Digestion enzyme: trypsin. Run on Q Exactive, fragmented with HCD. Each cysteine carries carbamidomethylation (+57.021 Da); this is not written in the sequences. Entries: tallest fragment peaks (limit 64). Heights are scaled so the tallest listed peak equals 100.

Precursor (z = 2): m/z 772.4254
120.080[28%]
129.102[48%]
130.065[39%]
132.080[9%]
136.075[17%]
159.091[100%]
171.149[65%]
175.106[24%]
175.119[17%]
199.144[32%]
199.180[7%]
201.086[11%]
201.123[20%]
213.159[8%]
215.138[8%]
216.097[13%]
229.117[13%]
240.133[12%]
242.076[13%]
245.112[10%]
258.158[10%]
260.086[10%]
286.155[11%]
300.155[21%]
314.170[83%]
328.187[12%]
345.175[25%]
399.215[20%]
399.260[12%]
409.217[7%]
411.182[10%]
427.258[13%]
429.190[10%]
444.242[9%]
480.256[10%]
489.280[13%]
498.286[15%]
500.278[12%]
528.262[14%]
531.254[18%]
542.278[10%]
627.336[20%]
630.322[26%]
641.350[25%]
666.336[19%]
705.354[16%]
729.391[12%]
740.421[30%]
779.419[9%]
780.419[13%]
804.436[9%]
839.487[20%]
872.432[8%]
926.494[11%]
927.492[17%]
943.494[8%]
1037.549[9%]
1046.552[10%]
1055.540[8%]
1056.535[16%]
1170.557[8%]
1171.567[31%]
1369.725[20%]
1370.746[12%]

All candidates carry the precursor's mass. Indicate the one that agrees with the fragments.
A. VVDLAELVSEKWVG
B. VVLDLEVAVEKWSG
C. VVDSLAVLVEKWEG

Final answer: A, VVDLAELVSEKWVG. Looking at matched b and y ions, we get 13 for A, 4 for B and 3 for C.

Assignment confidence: 99%
What each peak is: 159.091 -> imm(W); 171.149 -> a2; 175.106 -> y2; 199.144 -> b2; 201.086 -> internal AE; 201.123 -> internal DL-CO; 213.159 -> internal LV; 229.117 -> internal DL; 258.158 -> internal WV-CO; 286.155 -> internal WV; 300.155 -> internal DLA; 314.170 -> b3; 328.187 -> internal VDL; 345.175 -> internal SEK; 399.260 -> a4; 427.258 -> b4; 444.242 -> internal VSEK; 489.280 -> y4; 498.286 -> b5; 531.254 -> internal SEKW; 627.336 -> b6; 705.354 -> y6; 740.421 -> b7; 804.436 -> y7; 839.487 -> b8; 1037.549 -> b10-H2O; 1046.552 -> y9; 1369.725 -> b12